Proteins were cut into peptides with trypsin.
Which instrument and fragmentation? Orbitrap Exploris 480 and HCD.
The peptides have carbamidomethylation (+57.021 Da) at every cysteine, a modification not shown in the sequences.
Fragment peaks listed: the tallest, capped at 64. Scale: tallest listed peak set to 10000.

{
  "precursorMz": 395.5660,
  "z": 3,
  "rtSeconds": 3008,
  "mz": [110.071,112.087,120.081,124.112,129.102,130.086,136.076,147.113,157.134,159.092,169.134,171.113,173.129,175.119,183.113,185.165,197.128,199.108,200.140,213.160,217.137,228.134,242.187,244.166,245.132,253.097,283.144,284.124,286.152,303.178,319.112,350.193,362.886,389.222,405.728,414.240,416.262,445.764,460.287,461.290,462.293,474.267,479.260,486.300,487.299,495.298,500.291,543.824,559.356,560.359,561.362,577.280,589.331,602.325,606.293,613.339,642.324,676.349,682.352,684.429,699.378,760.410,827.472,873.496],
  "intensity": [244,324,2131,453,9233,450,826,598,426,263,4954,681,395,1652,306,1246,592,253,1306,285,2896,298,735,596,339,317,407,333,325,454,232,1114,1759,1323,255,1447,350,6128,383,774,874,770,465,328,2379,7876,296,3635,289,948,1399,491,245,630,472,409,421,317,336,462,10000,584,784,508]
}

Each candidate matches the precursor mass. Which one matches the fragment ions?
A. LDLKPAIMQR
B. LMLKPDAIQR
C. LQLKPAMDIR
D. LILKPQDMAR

Answer: B
Matches among the b and y ions: 2 for A, 10 for B, 1 for C and 1 for D.

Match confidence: 0.99
Assigned peaks: 699.378 (y6), 217.137 (a2), 487.299 (y4), 175.119 (y1), 414.240 (y7(2+)), 350.193 (y6(2+)), 827.472 (y7), 602.325 (y5), 303.178 (y2), 416.262 (y3), 245.132 (b2), 682.352 (y6-NH3), 284.124 (PDA internal), 286.152 (y2-NH3), 112.087 (imm. R-NH3), 405.728 (y7-NH3(2+))